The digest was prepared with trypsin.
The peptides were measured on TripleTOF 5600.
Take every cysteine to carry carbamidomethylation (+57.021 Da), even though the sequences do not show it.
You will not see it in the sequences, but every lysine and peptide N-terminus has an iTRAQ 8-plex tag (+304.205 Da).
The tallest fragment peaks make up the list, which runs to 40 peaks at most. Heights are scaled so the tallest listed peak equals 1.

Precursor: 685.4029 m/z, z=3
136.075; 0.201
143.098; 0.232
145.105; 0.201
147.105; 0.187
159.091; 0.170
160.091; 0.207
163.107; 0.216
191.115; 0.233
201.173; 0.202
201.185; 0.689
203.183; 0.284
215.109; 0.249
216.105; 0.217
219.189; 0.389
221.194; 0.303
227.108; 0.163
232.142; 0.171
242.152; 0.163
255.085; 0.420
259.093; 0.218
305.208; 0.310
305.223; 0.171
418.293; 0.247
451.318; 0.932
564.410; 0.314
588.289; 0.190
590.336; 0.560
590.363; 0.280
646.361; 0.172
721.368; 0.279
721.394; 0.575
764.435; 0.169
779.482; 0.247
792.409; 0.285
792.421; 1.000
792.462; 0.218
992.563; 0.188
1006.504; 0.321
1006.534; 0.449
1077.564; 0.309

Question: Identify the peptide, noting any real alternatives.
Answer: GIN(deam)MAVDAVVTNLK
Confidence: 0.95
Close rivals: n/a

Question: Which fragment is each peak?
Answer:
- 451.318: y1
- 564.410: y2
- 590.336: b3
- 721.394: b4
- 779.482: y4
- 792.421: b5
- 1006.504: b7
- 1077.564: b8

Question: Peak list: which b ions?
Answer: b3, b4, b5, b7 and b8.

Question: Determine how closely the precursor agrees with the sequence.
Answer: A theoretical m/z of 685.3974 puts the error at +8.1 ppm.

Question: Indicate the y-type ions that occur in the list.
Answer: y1, y2 and y4.